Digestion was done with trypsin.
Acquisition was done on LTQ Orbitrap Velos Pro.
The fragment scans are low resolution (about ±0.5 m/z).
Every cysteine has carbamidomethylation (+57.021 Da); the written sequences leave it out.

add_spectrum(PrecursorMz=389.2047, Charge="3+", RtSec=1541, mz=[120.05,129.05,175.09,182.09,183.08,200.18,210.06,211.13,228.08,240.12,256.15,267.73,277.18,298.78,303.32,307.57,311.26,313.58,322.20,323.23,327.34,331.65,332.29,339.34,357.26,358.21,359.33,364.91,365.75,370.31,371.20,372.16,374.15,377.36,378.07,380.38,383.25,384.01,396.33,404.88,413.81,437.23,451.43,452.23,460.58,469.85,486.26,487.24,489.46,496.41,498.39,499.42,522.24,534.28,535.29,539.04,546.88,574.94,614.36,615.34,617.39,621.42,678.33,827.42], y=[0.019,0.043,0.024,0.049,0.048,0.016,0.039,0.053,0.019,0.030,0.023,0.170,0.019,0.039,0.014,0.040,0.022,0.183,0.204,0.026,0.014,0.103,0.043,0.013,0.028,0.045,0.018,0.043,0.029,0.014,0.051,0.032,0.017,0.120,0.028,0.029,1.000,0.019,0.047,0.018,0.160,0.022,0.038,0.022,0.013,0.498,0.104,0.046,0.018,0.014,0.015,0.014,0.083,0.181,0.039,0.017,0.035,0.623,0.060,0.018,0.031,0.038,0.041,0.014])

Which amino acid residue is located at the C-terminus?
That is arginine (R).

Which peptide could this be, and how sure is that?
QVFEKPDFR
Est. probability: 99%

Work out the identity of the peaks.
175.09	y1
322.20	y2
437.23	y3
534.28	y4
267.73	y4^2
331.65	y5^2
396.33	y6^2
469.85	y7^2
313.58	y7^3
211.13	b2-NH3
358.21	b3-NH3
486.26	b4-H2O
614.36	b5-H2O
413.81	b7-H2O^2
383.25	precursor-H2O^3
487.24	b4-H2O iso1
535.29	y4 iso1
615.34	b5-H2O iso1

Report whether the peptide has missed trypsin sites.
No.